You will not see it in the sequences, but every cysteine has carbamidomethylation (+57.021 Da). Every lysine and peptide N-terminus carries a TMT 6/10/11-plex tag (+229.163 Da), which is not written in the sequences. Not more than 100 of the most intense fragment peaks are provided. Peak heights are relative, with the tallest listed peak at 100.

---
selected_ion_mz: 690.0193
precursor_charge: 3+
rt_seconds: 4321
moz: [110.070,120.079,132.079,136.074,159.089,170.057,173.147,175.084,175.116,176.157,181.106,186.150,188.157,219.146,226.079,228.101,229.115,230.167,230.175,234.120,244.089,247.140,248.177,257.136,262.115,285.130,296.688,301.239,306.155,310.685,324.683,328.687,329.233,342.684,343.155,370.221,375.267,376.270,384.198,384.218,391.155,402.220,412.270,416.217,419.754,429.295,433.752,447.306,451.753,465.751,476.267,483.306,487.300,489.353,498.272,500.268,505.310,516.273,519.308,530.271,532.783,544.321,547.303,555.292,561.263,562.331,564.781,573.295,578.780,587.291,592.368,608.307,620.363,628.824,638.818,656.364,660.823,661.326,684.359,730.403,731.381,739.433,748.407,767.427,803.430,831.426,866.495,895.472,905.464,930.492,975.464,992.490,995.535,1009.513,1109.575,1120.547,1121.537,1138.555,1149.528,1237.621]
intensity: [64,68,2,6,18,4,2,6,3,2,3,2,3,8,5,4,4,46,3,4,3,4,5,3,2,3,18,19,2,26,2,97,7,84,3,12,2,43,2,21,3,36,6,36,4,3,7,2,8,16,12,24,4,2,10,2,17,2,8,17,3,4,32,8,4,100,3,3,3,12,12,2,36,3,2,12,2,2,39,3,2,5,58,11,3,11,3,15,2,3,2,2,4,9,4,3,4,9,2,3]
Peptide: VM(ox)AHFVENFWGEK
Confidence: high, 99%
Alternative assignments: -
Calculated mass: 2067.0654 Da
Backbone bonds with an ion: 12 of 12
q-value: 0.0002
Protein match: F-BAR domain only protein 2 (Fcho2, Q3UQN2)
Protein positions: 2-14
Organism: Mus musculus
Neutral mass: 2067.036 Da
Order not fixed by the main ion series: none
Peaks accounted for: 110.070 immonium H, 120.079 immonium F, 159.089 immonium W, 219.146 int(FV-CO), 226.079 int(EN-H2O), 229.115 int(VE), 230.167 tag ion, 234.120 int(NF-CO), 244.089 int(EN), 247.140 int(FV), 257.136 int(HF-CO), 262.115 int(NF), 285.130 int(HF), 301.239 a1, 329.233 b1, 342.684 b4++, 343.155 int(VEN), 376.270 y1, 384.198 int(HFV), 391.155 int(ENF), 412.270 b2-CH4SO, 416.217 b5++, 465.751 b6++, 476.267 b2, 483.306 b3-CH4SO, 487.300 y2-H2O, 505.310 y2, 519.308 a3, 530.271 b7++, 544.321 y3-H2O, 547.303 b3, 561.263 y7-NH3++, 562.331 y3, 578.780 b8-NH3++, 587.291 b8++, 620.363 b4-CH4SO, 656.364 a4, 660.823 b9++, 661.326 b9++ 13C, 684.359 b4, 730.403 y4-H2O, 731.381 y4-NH3, 748.407 y4, 767.427 b5-CH4SO, 803.430 a5, 831.426 b5, 866.495 b6-CH4SO, 895.472 y5, 930.492 b6, 992.490 y6-NH3, 995.535 b7-CH4SO, 1009.513 y6, 1109.575 b8-CH4SO, 1120.547 y7-H2O, 1121.537 y7-NH3, 1138.555 y7, 1237.621 y8

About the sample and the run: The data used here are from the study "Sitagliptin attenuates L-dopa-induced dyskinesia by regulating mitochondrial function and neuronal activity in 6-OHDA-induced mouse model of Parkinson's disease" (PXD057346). The sample is from Mus musculus. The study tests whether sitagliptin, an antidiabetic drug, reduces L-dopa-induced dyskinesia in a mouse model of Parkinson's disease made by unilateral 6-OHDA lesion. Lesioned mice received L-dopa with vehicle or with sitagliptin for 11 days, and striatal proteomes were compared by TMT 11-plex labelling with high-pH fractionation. Digestion: trypsin. Note that the data were acquired on Orbitrap Exploris 240 with HCD fragmentation.